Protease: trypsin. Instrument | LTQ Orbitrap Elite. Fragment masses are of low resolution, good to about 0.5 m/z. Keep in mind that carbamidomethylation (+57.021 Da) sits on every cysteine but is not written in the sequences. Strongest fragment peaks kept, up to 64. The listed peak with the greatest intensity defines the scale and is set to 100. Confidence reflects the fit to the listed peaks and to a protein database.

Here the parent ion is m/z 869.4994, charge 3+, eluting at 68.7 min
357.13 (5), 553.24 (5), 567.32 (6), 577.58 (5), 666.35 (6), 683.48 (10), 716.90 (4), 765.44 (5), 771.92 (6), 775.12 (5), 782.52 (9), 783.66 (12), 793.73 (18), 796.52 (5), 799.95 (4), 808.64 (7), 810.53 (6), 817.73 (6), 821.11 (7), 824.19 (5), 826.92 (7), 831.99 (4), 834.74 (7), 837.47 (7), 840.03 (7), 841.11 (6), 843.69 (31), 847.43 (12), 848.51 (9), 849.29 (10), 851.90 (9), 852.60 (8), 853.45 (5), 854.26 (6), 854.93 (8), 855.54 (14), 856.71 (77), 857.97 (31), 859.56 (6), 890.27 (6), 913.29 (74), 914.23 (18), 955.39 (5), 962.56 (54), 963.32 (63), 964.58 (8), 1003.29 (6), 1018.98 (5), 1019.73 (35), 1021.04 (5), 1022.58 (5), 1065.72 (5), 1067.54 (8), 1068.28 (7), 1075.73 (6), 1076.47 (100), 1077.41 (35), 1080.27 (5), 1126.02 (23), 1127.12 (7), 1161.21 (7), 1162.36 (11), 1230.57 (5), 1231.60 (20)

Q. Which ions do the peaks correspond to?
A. [(1076.47, "y18++"), (856.71, "y14++"), (913.29, "y15++"), (962.56, "y16++"), (1126.02, "y19++"), (847.43, "y14-H2O++"), (683.48, "b7"), (782.52, "b8"), (964.58, "a10"), (1161.21, "y20++"), (666.35, "b7-NH3"), (765.44, "b8-NH3"), (553.24, "b6-NH3"), (357.13, "b4")]

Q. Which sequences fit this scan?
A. VGEAVNLVIPFQGKPRPELTWKK (99%)

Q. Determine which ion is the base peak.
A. mz=1076.47; ion=y18++; description=the last 18 residues (NLVIPFQGKPRPELTWKK), charge 2+